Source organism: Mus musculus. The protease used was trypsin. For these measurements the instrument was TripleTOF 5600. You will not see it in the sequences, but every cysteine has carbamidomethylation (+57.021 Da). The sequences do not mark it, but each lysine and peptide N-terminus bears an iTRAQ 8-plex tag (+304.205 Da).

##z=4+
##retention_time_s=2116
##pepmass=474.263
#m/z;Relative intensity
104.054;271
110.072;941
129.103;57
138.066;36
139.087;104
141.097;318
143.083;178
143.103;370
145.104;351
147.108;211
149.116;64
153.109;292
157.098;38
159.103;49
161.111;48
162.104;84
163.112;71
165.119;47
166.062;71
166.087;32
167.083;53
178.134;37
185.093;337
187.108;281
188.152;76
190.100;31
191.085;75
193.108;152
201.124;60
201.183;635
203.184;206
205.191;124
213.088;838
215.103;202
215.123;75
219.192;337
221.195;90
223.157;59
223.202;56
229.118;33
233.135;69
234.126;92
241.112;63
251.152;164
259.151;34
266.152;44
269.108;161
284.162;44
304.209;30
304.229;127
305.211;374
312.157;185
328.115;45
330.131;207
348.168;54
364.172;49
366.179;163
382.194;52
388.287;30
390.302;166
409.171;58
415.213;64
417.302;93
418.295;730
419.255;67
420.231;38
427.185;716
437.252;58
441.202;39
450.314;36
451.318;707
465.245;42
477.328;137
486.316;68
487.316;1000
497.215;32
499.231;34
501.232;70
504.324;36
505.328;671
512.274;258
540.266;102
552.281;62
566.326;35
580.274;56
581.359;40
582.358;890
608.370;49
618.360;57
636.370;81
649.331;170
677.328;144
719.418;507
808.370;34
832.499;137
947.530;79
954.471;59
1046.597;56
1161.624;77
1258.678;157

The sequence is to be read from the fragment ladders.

Charge 4+ and m/z 474.263 put the neutral mass of the precursor at 1893.023 Da.

y series, read from the C-terminus, starting from water plus a proton (19.018):
y1 451.318: +432.300 = K(+304.21)
y2 582.358: +131.040 = M
y3 719.418: +137.060 = H
y4 832.499: +113.081 = L/I
y6 1046.597: +214.098 = possibly D + V
y7 1161.624: +115.027 = D
y8 1258.678: +97.054 = P
Remaining mass between the last y ion and MH+: 635.35 = residues left unassigned

Here is the b series, read from the N-terminus and starting from a proton (1.007):
b1 418.295: +417.288 = L/I with the terminal +304.21
b2 505.328: +87.033 = S
b3 636.370: +131.042 = M

Sequence with mass gaps: LSMPD(214.098 Da)LHMK. Mass does not tell L from I, so L stands for either.

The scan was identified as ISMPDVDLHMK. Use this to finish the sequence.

VD accounts for the 214.098 gap (calc. 214.095).
The peptide's calculated mass is 1893.031 Da.

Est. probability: 0.99
Peak assignments: 104.054 -> imm(M), 110.072 -> imm(H), 305.211 -> whole tag, 312.157 -> internal PDV, 330.131 -> internal DVD, 366.179 -> internal DLH, 382.194 -> internal LHM, 390.302 -> a1, 418.295 -> b1, 420.231 -> y8^3, 427.185 -> internal PDVD, 451.318 -> y1, 465.245 -> internal VDLH, 487.316 -> b2-18, 497.215 -> internal DLHM, 505.328 -> b2, 540.266 -> internal PDVDL, 582.358 -> y2, 608.370 -> a3, 618.360 -> b3-18, 636.370 -> b3, 677.328 -> internal PDVDLH, 719.418 -> y3, 832.499 -> y4, 1046.597 -> y6, 1161.624 -> y7, 1258.678 -> y8